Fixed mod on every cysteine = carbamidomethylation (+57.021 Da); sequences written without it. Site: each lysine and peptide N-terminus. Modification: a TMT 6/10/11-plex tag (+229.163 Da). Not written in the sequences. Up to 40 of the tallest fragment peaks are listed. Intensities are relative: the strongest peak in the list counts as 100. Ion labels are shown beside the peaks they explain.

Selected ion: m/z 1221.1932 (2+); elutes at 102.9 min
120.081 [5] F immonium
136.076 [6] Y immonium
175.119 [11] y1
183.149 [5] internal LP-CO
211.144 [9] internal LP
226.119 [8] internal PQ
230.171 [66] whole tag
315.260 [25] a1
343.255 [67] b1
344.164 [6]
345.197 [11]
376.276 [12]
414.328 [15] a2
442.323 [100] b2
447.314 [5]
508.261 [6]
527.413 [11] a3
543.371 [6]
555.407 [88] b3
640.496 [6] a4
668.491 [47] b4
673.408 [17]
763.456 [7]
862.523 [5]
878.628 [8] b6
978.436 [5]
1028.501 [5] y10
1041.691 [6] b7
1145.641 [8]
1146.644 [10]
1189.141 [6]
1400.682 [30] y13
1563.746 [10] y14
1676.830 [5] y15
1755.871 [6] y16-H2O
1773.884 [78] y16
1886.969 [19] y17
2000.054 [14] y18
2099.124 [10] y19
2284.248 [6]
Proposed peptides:
- LVILPLYPQFSISTSGSSFR [0.90]
Calculated mass: 2440.3569 Da
Cleavages seen: 9 of 19
Order not fixed by the main ion series: P8-F10, S11-F19

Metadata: The sample under study is from Synechococcus elongatus PCC 7942 = FACHB-805. The study installs and optimizes an orthogonal degron system for inducible, controlled protein degradation in the cyanobacterium Synechococcus elongatus PCC 7942. Proteome-wide effects were assessed by TMT-labelled quantitative proteomics comparing uninduced cultures with cultures induced for 2 h and 4 h, three replicates each, all multiplexed in one run. Enzyme used for proteolysis: trypsin.